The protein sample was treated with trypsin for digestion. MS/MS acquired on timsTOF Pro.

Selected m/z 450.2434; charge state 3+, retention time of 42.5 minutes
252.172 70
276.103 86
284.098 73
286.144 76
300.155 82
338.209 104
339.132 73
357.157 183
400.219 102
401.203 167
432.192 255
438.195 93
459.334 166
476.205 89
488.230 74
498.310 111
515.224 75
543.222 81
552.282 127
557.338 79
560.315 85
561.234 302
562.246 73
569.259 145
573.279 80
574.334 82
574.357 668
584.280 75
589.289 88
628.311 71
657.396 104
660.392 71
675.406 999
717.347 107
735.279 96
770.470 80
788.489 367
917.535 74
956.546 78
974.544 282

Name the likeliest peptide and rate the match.
#1 C(pam)TVGEITDALKK (confidence 99%)

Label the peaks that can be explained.
276.10 is b_2+ | 300.16 is int GEI | 338.21 is y_6++ | 357.16 is b_3-H2O+ | 401.20 is int GEIT | 432.19 is b_4+ | 459.33 is y_4+ | 543.22 is b_5-H2O+ | 557.34 is y_5-NH3+ | 561.23 is b_5+ | 574.36 is y_5+ | 657.40 is y_6-H2O+ | 675.41 is y_6+ | 770.47 is y_7-H2O+ | 788.49 is y_7+ | 917.54 is y_8+ | 956.55 is y_9-H2O+ | 974.54 is y_9+

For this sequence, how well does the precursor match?
Theory gives m/z 450.2429; the error is then +1.2 ppm.

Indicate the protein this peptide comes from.
Methylmalonyl-CoA mutase, mitochondrial (MMUT, P22033), residues 560 to 571.

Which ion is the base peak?
m/z 675.406: y_6+, the last 6 residues (TDALKK), charge 1+.

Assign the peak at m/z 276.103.
m/z: 276.103 | Ion: b_2+ | Description: the first 2 residues (CT), charge 1+